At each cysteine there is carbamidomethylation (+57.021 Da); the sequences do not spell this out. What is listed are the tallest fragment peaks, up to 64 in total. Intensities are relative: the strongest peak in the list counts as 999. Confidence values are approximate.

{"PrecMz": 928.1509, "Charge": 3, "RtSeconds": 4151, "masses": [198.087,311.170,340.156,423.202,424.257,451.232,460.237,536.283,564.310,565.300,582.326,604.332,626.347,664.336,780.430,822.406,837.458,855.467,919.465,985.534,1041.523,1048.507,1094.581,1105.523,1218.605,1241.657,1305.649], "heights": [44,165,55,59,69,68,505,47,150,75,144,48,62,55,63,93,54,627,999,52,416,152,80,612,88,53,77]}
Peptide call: GTPVNIGEAVGVIAAQSIGEPGTQLTM(ox)R
Reliability: probable
Lower-ranked matches: none found
Modified residues: oxidation on M27 | Theoretical neutral mass: 2781.4331 Da | Mass error: -0.8 ppm | Backbone bonds with an ion: 11 of 27 | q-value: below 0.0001 | Residues whose order the peaks leave open: G1-I6, G7-V12, I13-Q16, G22-T23, T26-R28
Fragment ions: 919.465 y8 | 855.467 y8-64 | 1105.523 y10 | 460.237 y8^2 | 1041.523 y10-64 | 311.170 internal PVN | 1048.507 y9 | 564.310 b6-18 | 582.326 b6 | 822.406 y7 | 1218.605 y11 | 1094.581 b12 | 1305.649 y12 | 565.300 b6-17 | 424.257 internal PVNI | 451.232 b5-18 | 423.202 y3 | 664.336 y5 | 536.283 y4

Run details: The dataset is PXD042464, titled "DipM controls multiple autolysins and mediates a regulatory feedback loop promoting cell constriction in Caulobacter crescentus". Source organism: Caulobacter vibrioides. The sample: strain: NA1000 derivative; material: cells; extract: anti-FLAG co-immunoprecipitation after formaldehyde crosslinking. The peptides result from digestion with trypsin. Setup: Q Exactive Plus, HCD.